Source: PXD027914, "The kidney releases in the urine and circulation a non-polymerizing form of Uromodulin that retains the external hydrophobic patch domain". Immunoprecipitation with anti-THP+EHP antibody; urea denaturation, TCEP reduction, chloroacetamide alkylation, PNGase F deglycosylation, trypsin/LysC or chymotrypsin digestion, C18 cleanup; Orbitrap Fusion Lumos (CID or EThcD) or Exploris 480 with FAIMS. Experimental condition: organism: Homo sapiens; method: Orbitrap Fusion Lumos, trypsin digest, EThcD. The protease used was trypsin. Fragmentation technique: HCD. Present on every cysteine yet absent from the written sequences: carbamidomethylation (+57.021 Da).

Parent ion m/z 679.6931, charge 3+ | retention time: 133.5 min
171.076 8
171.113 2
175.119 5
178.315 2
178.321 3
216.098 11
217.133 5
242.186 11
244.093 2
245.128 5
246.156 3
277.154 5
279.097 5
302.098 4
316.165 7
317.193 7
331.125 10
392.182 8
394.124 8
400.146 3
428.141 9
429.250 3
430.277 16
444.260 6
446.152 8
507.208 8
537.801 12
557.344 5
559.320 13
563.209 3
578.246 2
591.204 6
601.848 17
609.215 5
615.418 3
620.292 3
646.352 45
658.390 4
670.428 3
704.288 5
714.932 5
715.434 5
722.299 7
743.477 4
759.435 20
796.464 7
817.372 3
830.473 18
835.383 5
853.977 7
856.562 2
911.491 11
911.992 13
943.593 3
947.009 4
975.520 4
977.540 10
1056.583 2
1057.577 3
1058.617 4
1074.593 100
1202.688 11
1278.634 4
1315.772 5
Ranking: {"SGADDYLLKPFALSELAAR": 0.75, "SGADDYLIKPFALSELAAR": 0.25}
Mass alone cannot separate the I and L versions.
Precursor neutral mass: 2036.057 Da
Interpreted peaks, taking the likeliest candidate:
y1: 175.119
b3: 216.098
int. PF-CO: 217.133
int. LK: 242.186
int. GAD: 244.093
int. PF: 245.128
y2: 246.156
int. YL: 277.154
int. DY: 279.097
int. ADD: 302.098
int. PFA: 316.165
y3: 317.193
b4: 331.125
int. DYL: 392.182
int. DDY: 394.124
b5-H2O: 428.141
int. PFAL: 429.250
y4: 430.277
int. KPFA: 444.260
b5: 446.152
int. DDYL: 507.208
y10++: 537.801
y5: 559.320
b6-H2O: 591.204
y11++: 601.848
b6: 609.215
y6: 646.352
y12++: 658.390
b7-H2O: 704.288
y13++: 714.932
y13++ iso1: 715.434
b7: 722.299
y7: 759.435
y14++: 796.464
b8-H2O: 817.372
y8: 830.473
b8: 835.383
y15++: 853.977
y16++: 911.491
y16++ iso1: 911.992
y17++: 947.009
y18++: 975.520
y9: 977.540
y10-H2O: 1056.583
y10-NH3: 1057.577
y10: 1074.593
y11: 1202.688
b12: 1278.634
y12: 1315.772